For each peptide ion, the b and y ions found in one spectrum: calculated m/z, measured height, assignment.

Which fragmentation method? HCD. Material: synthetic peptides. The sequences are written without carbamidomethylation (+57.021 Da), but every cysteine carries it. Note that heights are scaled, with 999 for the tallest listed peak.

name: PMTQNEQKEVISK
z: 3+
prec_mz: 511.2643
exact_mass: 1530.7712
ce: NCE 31
mass_to_charge: [147.113, 229.101, 234.145, 330.148, 347.229, 446.297, 458.207, 537.793, 543.748, 572.250, 575.340, 601.822, 652.346, 701.292, 703.435, 717.867, 829.351, 831.493, 957.446, 960.536, 1074.579]
height: [336, 254, 791, 87, 270, 144, 106, 83, 262, 50, 290, 140, 999, 115, 203, 836, 82, 117, 113, 86, 185]
ann: ["y1", "b2", "y2", "b3", "y3", "y4", "b4", "y9²⁺", "b9²⁺", "b5", "y5", "y10²⁺", "y11²⁺", "b6", "y6", "y12²⁺", "b7", "y7", "b8", "y8", "y9"]

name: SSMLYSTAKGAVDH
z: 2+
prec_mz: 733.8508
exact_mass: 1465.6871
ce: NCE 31
mass_to_charge: [156.077, 175.071, 271.104, 306.112, 370.172, 399.709, 419.196, 441.209, 443.225, 498.231, 524.757, 581.299, 582.259, 626.326, 646.819, 669.291, 690.335, 697.363, 798.410, 841.376, 885.442, 1026.492, 1048.506, 1097.530, 1161.590, 1196.598, 1292.630, 1311.625]
height: [897, 123, 441, 820, 128, 30, 569, 68, 113, 473, 327, 343, 90, 266, 294, 30, 82, 293, 360, 30, 979, 27, 999, 87, 222, 83, 40, 233]
ann: ["y1", "b2", "y2", "b3", "y3", "y8²⁺", "b4", "y4", "y9²⁺", "y5", "y10²⁺", "y11²⁺", "b5", "y6", "y12²⁺", "b6", "y13²⁺", "y7", "y8", "b8", "y9", "b10", "y10", "b11", "y11", "b12", "y12", "b13"]

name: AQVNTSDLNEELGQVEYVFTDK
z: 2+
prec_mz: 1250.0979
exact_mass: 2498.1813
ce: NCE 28
mass_to_charge: [147.113, 200.103, 262.140, 299.171, 363.187, 413.214, 510.256, 514.262, 609.324, 716.321, 772.388, 829.405, 901.430, 943.448, 1000.499, 1072.491, 1128.557, 1185.579, 1201.533, 1298.663, 1314.617, 1371.639, 1427.705, 1499.697, 1556.748, 1598.766, 1670.791, 1783.875, 1898.902, 1985.934]
height: [86, 621, 170, 177, 356, 95, 999, 133, 353, 121, 397, 105, 473, 21, 295, 102, 122, 727, 103, 388, 44, 25, 262, 26, 177, 22, 235, 75, 63, 78]
ann: ["y1", "b2", "y2", "b3", "y3", "b4", "y4", "b5", "y5", "b7", "y6", "b8", "y7", "b9", "y8", "b10", "y9", "y10", "b11", "y11", "b12", "b13", "y12", "b14", "y13", "b15", "y14", "y15", "y16", "y17"]

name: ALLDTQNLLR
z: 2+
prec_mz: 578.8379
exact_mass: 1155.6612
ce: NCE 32
mass_to_charge: [175.119, 185.128, 288.203, 298.213, 322.198, 372.722, 401.287, 413.239, 430.235, 486.777, 514.287, 515.330, 543.319, 643.389, 744.436, 756.389, 859.463, 869.473, 972.547, 1085.631]
height: [193, 914, 149, 86, 9, 79, 85, 39, 9, 62, 16, 232, 12, 217, 572, 6, 999, 10, 811, 9]
ann: ["y1", "b2", "y2", "b3", "y5²⁺", "y6²⁺", "y3", "b4", "y7²⁺", "y8²⁺", "b5", "y4", "y9²⁺", "y5", "y6", "b7", "y7", "b8", "y8", "y9"]

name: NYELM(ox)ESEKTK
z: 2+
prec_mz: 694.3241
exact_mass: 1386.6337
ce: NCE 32
mass_to_charge: [147.113, 248.160, 278.114, 376.255, 407.156, 434.708, 491.250, 505.298, 520.240, 555.771, 592.330, 621.271, 637.303, 667.276, 721.373, 796.318, 868.408, 981.492, 1110.535, 1241.535, 1273.598]
height: [164, 323, 999, 273, 895, 74, 115, 135, 119, 137, 336, 41, 271, 45, 429, 20, 580, 719, 713, 35, 14]
ann: ["y1", "y2", "b2", "y3", "b3", "y7²⁺", "y8²⁺", "y4", "b4", "y9²⁺", "y5", "b10²⁺", "y10²⁺", "b5", "y6", "b6", "y7", "y8", "y9", "b10", "y10"]

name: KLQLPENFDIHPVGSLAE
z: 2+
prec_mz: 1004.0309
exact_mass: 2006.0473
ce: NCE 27
mass_to_charge: [148.060, 219.098, 242.186, 370.245, 476.235, 483.329, 575.304, 668.356, 672.356, 709.424, 716.883, 762.870, 766.417, 794.928, 809.415, 823.467, 894.986, 922.499, 930.504, 970.536, 1037.526, 1085.563, 1198.647, 1335.706, 1524.733]
height: [32, 46, 108, 325, 59, 974, 40, 92, 999, 62, 36, 67, 96, 31, 223, 35, 44, 386, 97, 41, 73, 231, 76, 156, 82]
ann: ["y1", "y2", "b2", "b3", "y5", "b4", "y6", "b11²⁺", "y7", "b6", "b12²⁺", "y14²⁺", "b13²⁺", "b14²⁺", "y8", "b7", "b16²⁺", "y9", "b17²⁺", "b8", "y10", "b9", "b10", "b11", "y14"]